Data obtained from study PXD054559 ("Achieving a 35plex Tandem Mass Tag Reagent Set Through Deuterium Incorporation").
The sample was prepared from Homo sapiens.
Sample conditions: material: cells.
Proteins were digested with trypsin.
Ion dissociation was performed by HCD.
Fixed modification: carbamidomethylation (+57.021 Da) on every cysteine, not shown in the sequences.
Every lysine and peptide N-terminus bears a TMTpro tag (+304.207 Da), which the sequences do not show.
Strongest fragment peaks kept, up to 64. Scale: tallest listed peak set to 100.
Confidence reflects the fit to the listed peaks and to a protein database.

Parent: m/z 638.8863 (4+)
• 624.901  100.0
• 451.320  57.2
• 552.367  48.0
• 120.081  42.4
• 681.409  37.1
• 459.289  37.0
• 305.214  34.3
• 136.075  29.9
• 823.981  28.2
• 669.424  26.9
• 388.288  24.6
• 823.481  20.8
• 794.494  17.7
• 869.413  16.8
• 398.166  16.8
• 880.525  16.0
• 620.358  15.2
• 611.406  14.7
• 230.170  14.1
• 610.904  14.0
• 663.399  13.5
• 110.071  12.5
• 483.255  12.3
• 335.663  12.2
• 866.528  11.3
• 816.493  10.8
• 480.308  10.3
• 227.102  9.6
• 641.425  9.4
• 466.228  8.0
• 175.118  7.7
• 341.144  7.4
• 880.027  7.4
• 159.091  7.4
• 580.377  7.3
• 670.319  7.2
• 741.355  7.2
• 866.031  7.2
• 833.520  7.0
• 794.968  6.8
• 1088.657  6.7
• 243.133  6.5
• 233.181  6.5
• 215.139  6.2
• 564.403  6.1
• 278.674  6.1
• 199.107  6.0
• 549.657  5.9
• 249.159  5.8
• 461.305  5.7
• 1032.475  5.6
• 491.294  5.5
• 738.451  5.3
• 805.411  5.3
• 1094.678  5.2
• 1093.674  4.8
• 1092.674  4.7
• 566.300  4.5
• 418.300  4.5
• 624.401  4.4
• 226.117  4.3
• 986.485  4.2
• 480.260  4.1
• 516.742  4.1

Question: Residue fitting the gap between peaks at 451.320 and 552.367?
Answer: gap=101.047; residue=threonine (T); residue mass=101.048

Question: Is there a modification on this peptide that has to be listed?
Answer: Nope.

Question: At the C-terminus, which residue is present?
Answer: That is lysine (K).

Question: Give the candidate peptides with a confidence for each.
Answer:
1) PGPLFKPENGLLETK - 0.99

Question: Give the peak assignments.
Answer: 120.081: immonium F; 199.107: internal PE-CO; 215.139: internal LE-CO; 227.102: internal PE; 243.133: internal LE; 305.214: tag ion; 341.144: internal PEN; 398.166: internal PENG; 451.320: y1; 459.289: b2; 552.367: y2; 580.377: internal FK; 624.901: b6++; 641.425: a4; 663.399: y3-H2O; 669.424: b4; 681.409: y3; 794.494: y4; 794.968: b9++; 816.493: b5; 823.481: b10++; 823.981: b10++ isotope; 880.027: b11++

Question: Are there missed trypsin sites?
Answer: There are none.